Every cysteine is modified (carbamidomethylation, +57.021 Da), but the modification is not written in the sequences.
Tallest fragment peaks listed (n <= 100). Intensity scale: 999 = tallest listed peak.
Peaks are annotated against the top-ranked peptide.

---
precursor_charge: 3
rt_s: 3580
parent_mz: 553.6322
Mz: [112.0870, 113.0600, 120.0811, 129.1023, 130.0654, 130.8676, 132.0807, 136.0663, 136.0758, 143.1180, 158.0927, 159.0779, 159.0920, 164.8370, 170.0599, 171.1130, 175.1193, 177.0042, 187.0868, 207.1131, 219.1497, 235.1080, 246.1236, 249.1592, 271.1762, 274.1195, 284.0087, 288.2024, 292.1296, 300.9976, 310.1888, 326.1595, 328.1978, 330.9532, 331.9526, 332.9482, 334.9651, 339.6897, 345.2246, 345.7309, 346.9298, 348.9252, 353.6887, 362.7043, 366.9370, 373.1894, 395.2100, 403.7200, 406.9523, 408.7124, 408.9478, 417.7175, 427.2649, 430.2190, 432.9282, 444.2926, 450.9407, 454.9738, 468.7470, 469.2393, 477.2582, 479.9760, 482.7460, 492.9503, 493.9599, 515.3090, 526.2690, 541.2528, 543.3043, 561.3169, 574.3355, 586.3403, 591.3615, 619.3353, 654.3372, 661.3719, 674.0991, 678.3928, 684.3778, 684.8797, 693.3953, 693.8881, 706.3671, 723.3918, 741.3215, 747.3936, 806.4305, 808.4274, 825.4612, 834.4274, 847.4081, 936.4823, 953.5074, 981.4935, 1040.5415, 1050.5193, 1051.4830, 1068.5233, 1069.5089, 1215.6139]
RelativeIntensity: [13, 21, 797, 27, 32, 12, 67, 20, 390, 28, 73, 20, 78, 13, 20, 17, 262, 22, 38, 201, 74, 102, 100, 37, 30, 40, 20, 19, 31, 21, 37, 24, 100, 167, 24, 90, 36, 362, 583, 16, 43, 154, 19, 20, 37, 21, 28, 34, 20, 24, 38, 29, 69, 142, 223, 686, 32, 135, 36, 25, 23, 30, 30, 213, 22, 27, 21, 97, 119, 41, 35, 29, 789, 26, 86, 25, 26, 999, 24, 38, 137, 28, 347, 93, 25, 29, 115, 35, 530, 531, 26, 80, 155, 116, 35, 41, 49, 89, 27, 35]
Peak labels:
y1 175.1193
y2 288.2024
y3 345.2246
y4 444.2926
y5 591.3615
y6 678.3928
y7 825.4612
y8^2+ 477.2582
y11^2+ 693.3953
b2 274.1195
b3 430.2190
b4 543.3043
b5 706.3671
b5^2+ 353.6887
b6 834.4274
b6^2+ 417.7175
b7 981.4935
b8 1068.5233
y1-NH3 158.0927
y2-NH3 271.1762
y3-NH3 328.1978
y4-NH3 427.2649
y5-NH3 574.3355
y6-NH3 661.3719
y7-NH3 808.4274
y8-NH3 936.4823
y8-NH3^2+ 468.7470
y11-H2O^2+ 684.3778
y11-NH3^2+ 684.8797
b6-H2O^2+ 408.7124
b8-H2O 1050.5193
a2 246.1236
a4 515.3090
a6 806.4305
internal GL-CO 143.1180
internal GL 171.1130
internal FS-CO 207.1131
internal FS 235.1080
internal YQ 292.1296
internal RLYQ 561.3169
internal WRLY 619.3353
R-NH3 immonium 112.0870
F immonium 120.0811
Y immonium 136.0758
W immonium 159.0920
Top candidate: SWRLYQFSFVGLR
Probability: 0.99
Molecular formula: C80H115N21O18
Calculated mass: 1657.8729 Da
Precursor error: +1.1 ppm
Explained intensity: 72%
Cleavages seen: 11 of 12
Organism: Homo sapiens
Observed mass: 1657.875 Da

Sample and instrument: The sample was sourced from Homo sapiens. The protease here was trypsin. Fragmentation by HCD.